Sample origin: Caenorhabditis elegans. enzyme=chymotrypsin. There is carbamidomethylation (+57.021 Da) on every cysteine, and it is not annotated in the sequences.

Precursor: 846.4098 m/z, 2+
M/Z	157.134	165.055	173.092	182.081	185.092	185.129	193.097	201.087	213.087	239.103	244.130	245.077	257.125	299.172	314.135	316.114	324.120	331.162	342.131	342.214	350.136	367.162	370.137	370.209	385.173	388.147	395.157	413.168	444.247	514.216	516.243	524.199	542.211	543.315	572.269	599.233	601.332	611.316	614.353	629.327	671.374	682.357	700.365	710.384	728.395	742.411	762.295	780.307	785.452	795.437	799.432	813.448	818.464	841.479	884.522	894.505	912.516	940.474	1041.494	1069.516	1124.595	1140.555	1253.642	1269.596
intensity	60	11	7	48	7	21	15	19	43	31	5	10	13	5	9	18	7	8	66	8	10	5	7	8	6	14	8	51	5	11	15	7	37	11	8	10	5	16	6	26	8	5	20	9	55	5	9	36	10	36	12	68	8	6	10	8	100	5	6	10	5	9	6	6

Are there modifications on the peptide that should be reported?
No, nothing to report.

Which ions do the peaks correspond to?
y_1: 182.081
y_2: 239.103
y_7: 780.307
b_2: 185.129
b_4: 299.172
b_5: 370.209
b_7: 572.269
b_8: 700.365
b_9: 813.448
b_10: 912.516
b_12: 1124.595
b_13: 1253.642
y_3-H2O: 350.136
y_7-H2O: 762.295
b_8-H2O: 682.357
b_9-H2O: 795.437
b_10-H2O: 894.505
a_2: 157.134
a_5: 342.214
a_9: 785.452
a_10: 884.522
internal EA-CO: 173.092
internal PD-CO: 185.092
internal EA: 201.087
internal PD: 213.087
internal DK: 244.130
internal DE: 245.077
internal DEA: 316.114
internal PDE-H2O: 324.120
internal SDK: 331.162
internal PDE: 342.131
internal PDEA: 413.168
internal SDKL: 444.247
internal PDEAE: 542.211
internal PDEAEG: 599.233

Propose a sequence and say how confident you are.
AIGGASDKLVPDEAEGY
Posterior probability: 99%